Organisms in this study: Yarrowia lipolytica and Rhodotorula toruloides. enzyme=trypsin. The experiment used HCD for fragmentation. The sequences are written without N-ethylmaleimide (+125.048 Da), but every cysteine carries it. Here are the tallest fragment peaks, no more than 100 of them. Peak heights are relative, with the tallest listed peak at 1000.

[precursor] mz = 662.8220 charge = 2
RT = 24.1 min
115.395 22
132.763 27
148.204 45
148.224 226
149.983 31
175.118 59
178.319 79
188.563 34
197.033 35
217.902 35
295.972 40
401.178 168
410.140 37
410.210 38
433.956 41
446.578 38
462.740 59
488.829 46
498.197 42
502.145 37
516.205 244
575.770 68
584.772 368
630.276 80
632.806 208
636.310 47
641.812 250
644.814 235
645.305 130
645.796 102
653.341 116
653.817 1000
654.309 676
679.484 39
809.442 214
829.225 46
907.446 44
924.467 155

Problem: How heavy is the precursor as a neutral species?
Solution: From (m/z − 1.00728) × 2 we get 1323.629 Da.

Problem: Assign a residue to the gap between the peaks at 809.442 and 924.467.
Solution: The gap comes to 115.025. The residue that fits is aspartate (D), residue mass 115.027.

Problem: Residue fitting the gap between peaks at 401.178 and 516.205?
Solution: A gap of 115.027 fits aspartate (D), residue mass 115.027.

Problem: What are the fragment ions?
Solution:
- y1, 175.118
- y5, 653.341
- y6, 809.442
- y7, 924.467
- y7^2, 462.740
- y9^2, 584.772
- b3, 401.178
- b4, 516.205
- b9^2, 575.770
- y5-NH3, 636.310
- y7-NH3, 907.446
- b4-H2O, 498.197
- precursor-H2O^2, 653.817
- precursor-NH3^2, 654.309

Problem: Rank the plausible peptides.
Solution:
- REDDRPAFYR [very strong]

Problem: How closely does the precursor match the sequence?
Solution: The expected m/z is 662.8233, making the error -1.9 ppm.

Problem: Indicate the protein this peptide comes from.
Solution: 26S proteasome regulatory subunit 6B homolog (Rt10032_c09g3752, A0A511KIK3, Rhodotorula toruloides), residues 404 to 413; the same sequence is also encoded elsewhere (other genes: 2).